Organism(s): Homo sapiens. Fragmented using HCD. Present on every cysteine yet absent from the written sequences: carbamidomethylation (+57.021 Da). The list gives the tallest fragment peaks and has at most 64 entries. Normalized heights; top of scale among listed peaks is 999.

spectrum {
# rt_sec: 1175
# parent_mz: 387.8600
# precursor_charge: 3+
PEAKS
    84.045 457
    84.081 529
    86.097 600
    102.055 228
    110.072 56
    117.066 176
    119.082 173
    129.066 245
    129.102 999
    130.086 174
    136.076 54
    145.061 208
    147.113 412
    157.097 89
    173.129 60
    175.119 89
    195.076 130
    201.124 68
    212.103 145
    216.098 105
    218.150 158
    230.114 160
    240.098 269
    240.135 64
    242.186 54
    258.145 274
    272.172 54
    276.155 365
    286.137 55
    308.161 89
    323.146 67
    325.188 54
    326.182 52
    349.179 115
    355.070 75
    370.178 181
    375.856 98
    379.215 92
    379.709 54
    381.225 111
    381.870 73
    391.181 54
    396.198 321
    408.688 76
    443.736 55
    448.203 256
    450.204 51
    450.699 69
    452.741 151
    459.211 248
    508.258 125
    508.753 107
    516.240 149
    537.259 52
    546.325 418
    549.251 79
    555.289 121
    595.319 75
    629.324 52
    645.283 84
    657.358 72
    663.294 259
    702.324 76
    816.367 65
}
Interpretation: EQIKGGTGDEK
ID confidence: highly likely, 90%
Alternative assignments: none found
PTMs: none
Calculated mass: 1160.5673 Da
Explained intensity: 59%
Backbone bonds with an ion: 8 of 10
Source protein: Aminoacyl tRNA synthase complex-interacting multifunctional protein 1 (AIMP1, Q12904)
Position in protein: 111-121
Measured neutral mass: 1160.558 Da
Residues the ladder does not order: E1-Q2
Annotated peaks:
- y1-H2O, 129.102
- immonium L/I, 86.097
- immonium K-NH3, 84.081
- immonium E-H2O, 84.045
- y1, 147.113
- y2, 276.155
- y8^2+, 396.198
- y2-H2O, 258.145
- b2-H2O, 240.098
- y7, 663.294
- y4, 448.203
- a1, 102.055
- y1-NH3, 130.086
- a2, 230.114
- y9^2+, 452.741
- y10-NH3^2+, 508.258
- b7-NH3^2+, 349.179
- GGT internal, 216.098
- y7-H2O, 645.283
- y5, 549.251
- b6-H2O, 595.319
- y7-H2O^2+, 323.146
- y9-H2O^2+, 443.736
- y3, 391.181